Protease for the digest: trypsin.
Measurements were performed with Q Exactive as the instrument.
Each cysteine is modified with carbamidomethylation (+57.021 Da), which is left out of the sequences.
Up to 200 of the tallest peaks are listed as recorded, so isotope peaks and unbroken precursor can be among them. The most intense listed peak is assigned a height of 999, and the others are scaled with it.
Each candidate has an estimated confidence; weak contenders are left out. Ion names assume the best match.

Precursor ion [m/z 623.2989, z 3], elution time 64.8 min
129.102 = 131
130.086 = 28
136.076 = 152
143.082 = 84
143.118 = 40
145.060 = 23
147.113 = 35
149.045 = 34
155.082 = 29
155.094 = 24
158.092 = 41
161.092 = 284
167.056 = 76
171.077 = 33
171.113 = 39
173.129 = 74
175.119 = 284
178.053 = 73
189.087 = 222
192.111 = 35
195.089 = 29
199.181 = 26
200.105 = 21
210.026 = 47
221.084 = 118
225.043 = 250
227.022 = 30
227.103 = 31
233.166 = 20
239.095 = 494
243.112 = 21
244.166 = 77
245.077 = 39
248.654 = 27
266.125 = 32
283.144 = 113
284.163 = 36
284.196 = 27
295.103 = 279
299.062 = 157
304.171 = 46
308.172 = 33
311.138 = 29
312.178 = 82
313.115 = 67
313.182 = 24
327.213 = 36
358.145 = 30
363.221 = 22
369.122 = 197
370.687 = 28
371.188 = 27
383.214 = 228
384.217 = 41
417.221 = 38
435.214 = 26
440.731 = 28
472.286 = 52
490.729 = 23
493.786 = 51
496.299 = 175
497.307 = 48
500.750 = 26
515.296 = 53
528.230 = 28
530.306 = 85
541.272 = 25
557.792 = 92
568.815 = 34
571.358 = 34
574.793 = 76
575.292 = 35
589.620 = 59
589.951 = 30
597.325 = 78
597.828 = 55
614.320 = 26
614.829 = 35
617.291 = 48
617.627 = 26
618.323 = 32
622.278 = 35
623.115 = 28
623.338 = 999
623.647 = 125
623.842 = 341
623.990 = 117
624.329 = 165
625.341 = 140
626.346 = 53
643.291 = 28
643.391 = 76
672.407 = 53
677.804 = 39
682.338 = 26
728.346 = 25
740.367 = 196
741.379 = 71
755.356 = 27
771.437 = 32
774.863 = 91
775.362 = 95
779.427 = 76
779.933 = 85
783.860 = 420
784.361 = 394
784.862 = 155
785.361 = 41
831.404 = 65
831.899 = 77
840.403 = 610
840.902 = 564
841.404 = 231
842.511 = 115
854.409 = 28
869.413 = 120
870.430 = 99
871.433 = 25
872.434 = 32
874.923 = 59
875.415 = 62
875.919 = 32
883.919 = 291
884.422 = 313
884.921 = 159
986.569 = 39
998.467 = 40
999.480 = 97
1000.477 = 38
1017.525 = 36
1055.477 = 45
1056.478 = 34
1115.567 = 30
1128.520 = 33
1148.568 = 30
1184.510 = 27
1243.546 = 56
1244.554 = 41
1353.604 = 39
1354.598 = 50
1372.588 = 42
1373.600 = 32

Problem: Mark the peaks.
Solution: 143.118 = int LG-CO, 158.092 = y1-NH3, 161.092 = a2, 171.077 = b2-H2O, 171.113 = int LG, 175.119 = y1, 189.087 = b2, 192.111 = y3++, 227.103 = int PE, 245.077 = int ED, 248.654 = y4++, 284.163 = b3-H2O, 304.171 = y5-H2O++, 312.178 = y2, 313.182 = y2 isotope, 327.213 = int LGR, 370.687 = y6++, 371.188 = y6++ isotope, 383.214 = y3, 384.217 = y3 isotope, 435.214 = y7++, 490.729 = y8-H2O++, 496.299 = y4, 515.296 = b5, 617.291 = precursor-H2O+++, 617.627 = precursor-H2O+++ isotope, 625.341 = y5, 626.346 = y5 isotope, 740.367 = y6, 755.356 = y12++, 774.863 = y13-H2O++, 775.362 = y13-H2O++ isotope, 783.860 = y13++, 784.361 = y13++ isotope, 784.862 = y13++ 2nd isotope, 785.361 = y13++ 3rd isotope, 831.404 = y14-H2O++, 831.899 = y14-NH3++, 840.403 = y14++, 840.902 = y14++ isotope, 841.404 = y14++ 2nd isotope, 869.413 = y7, 870.430 = b8, 871.433 = b8 isotope, 874.923 = y15-H2O++, 883.919 = y15++, 884.422 = y15++ isotope, 884.921 = y15++ 2nd isotope, 998.467 = y8, 999.480 = b9, 1000.477 = b9 isotope, 1128.520 = b10, 1243.546 = b11, 1244.554 = b11 isotope, 1353.604 = y11, 1354.598 = y11 isotope, 1372.588 = b12, 1373.600 = b12 isotope

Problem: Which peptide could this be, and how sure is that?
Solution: TSLGRPEEEEDELAHR (confidence 99%)